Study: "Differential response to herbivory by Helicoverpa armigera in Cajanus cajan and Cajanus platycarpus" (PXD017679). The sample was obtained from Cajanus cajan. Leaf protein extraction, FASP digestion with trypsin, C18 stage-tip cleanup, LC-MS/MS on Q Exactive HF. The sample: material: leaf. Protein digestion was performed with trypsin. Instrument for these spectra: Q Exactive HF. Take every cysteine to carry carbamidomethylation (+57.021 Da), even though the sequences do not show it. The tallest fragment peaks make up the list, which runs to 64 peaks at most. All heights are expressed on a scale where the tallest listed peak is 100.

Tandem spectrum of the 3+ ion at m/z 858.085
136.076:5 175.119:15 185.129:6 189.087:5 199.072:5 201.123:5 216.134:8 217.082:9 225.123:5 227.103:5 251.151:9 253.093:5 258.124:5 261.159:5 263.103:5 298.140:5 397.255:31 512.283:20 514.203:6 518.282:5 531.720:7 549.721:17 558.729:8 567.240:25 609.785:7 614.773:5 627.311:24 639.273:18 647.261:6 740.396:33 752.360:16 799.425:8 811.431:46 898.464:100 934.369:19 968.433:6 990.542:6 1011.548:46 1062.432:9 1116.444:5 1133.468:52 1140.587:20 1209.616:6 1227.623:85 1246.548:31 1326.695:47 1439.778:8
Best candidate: SKDSNDGTEQALVSELSALDDHLK 99%
PTMs: none
Formula: C106H174N30O44
Calculated monoisotopic mass: 2571.2300 Da
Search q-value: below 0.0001
Observed mass: 2571.233 Da
Order not fixed by the main ion series: S1-K2, D3-D6, G7-E9, H22-K24
Peak annotations:
y8 898.46
y11 1227.62
b11 1133.47
y12 1326.70
y7 811.43
y9 1011.55
y6 740.40
y3 397.26
b12 1246.55
b11++ 567.24
y5 627.31
y10 1140.59
y4 512.28
b9 934.37
int SE 217.08
int HL 251.15
b10 1062.43
y13 1439.78
b11-NH3++ 558.73
b2 216.13
b10++ 531.72
b6 647.26
int AL 185.13
y11-H2O 1209.62
b11-NH3 1116.44
int SE-H2O 199.07
b12-H2O++ 614.77
int LS 201.12
int SE-CO 189.09
int DH 253.09